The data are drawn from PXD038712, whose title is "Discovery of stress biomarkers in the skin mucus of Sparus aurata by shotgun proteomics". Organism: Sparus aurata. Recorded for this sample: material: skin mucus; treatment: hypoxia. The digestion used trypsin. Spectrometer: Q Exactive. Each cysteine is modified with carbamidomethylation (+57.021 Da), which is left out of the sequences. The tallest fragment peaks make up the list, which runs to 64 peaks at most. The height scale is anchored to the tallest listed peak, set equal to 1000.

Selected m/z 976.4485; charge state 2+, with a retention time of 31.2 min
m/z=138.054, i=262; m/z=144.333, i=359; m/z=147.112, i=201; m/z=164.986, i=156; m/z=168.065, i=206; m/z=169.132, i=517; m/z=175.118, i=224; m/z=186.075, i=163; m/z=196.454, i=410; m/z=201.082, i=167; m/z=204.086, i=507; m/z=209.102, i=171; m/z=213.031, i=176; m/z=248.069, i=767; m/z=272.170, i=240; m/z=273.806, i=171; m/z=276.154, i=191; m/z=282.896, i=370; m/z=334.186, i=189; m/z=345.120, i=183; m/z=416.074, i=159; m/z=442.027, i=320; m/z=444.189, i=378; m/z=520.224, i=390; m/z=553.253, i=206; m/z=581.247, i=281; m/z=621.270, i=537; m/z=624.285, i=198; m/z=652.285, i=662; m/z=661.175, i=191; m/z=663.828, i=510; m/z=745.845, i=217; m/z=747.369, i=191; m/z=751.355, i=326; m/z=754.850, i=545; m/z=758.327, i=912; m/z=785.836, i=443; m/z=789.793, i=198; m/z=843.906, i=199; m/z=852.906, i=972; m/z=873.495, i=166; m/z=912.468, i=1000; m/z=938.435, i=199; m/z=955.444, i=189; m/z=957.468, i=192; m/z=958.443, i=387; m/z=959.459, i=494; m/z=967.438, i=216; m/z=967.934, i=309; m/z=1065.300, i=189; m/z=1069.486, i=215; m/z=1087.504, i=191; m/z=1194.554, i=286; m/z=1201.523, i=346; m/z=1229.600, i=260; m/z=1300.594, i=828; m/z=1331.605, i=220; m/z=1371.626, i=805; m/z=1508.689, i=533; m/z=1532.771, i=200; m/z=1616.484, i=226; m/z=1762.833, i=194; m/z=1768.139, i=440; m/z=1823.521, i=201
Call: SCPVHAVDQTVHTDEEK
Reliability: high
Mods: only the fixed ones; Elemental formula: C80H126N24O31S; Theoretical neutral mass: 1950.8742 Da; Share of listed intensity explained: 53%; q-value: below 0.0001; Order not fixed by the main ion series: S1-C2, D8-Q9, T10-V11, D14-E15
Peak assignments:
- y1, 147.112
- y2, 276.154
- y4, 520.224
- y5, 621.270
- y6, 758.327
- y8, 958.443
- y10, 1201.523
- y11, 1300.594
- y12, 1371.626
- y13, 1508.689
- y13^2, 754.850
- y15^2, 852.906
- b2, 248.069
- b3, 345.120
- b4, 444.189
- b5, 581.247
- b6, 652.285
- b7, 751.355
- b11, 1194.554
- b12, 1331.605
- y13-H2O^2, 745.845
- y15-H2O^2, 843.906
- a5, 553.253
- a6, 624.285
- prec-H2O^2, 967.438
- prec-NH3^2, 967.934
- HA internal, 209.102
- PVH internal, 334.186